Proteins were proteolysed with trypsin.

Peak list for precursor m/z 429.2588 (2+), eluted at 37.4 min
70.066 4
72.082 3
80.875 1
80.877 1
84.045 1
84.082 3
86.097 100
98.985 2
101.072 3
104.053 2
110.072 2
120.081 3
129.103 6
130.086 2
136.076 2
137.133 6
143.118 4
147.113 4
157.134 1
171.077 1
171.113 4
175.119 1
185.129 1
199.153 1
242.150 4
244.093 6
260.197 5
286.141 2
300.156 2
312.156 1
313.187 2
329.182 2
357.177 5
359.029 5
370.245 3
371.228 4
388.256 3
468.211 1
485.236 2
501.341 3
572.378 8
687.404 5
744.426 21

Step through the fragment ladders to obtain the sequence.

The precursor, m/z 429.2588 with charge state 2+, has neutral mass 856.503 Da.

The y series is read from the C-terminus and starts from water plus a proton (19.018):
y1 147.113: +128.095 = K
y2 260.197: +113.084 = L/I
y3 388.256: +128.059 = Q
y4 501.341: +113.085 = L/I
y5 572.378: +71.037 = A
y6 687.404: +115.026 = D
y7 744.426: +57.022 = G
The gap from the last y ion to the whole peptide (MH+) is 113.08, which corresponds to L/I

b series, reading in from the N-terminus, initial value a proton (1.007):
b2 171.113: +170.106 = a gap, perhaps A + V, or G + L/I
b3 286.141: +115.028 = D
b4 357.177: +71.036 = A

The match is the peptide IGDALQLK. Its calculated mass is 856.502 Da. Telling L from I takes more than these masses.

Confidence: 0.99
Fragment annotation: {"immonium Q-NH3": 84.05, "immonium K-NH3": 84.08, "immonium L/I": 86.10, "immonium Q": 101.07, "y1-H2O": 129.10, "y1-NH3": 130.09, "a2": 143.12, "y1": 147.11, "int(AL-CO)": 157.13, "b2": 171.11, "int(AL)": 185.13, "int(LQ)": 242.15, "int(GDA)": 244.09, "y2": 260.20, "b3": 286.14, "int(DAL)": 300.16, "int(ALQ)": 313.19, "a4": 329.18, "b4": 357.18, "y3-H2O": 370.25, "y3-NH3": 371.23, "y3": 388.26, "y4": 501.34, "y5": 572.38, "y6": 687.40, "y7": 744.43}